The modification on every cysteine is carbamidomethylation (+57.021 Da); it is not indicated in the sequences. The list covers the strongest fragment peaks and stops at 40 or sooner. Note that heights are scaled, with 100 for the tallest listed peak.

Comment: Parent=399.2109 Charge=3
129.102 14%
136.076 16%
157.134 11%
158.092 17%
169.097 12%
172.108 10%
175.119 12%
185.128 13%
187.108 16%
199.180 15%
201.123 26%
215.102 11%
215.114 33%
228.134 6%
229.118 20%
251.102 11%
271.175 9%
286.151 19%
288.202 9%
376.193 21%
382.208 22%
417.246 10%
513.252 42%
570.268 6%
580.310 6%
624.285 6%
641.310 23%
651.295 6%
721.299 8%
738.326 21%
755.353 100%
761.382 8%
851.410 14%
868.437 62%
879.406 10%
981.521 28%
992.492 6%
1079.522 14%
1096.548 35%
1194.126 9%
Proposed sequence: VDLLNQHSNR (high, 99%)
Monoisotopic mass: 1194.6105 Da | Matched intensity: 65% | Bonds covered: 8 of 9 | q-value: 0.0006
Fragment ions:
- y1, 175.119
- y3, 376.193
- y4, 513.252
- y5, 641.310
- y6, 755.353
- y7, 868.437
- y8, 981.521
- y9, 1096.548
- b2, 215.102
- y1-NH3, 158.092
- y5-NH3, 624.285
- y6-NH3, 738.326
- y7-NH3, 851.410
- y9-NH3, 1079.522
- a2, 187.108
- int DL-CO, 201.123
- int LN, 228.134
- int DL, 229.118

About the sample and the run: Proteins were cut into peptides with trypsin. Data were collected on Orbitrap Fusion Lumos. Fragments with a clear isotope pattern were recalculated as singly charged ions.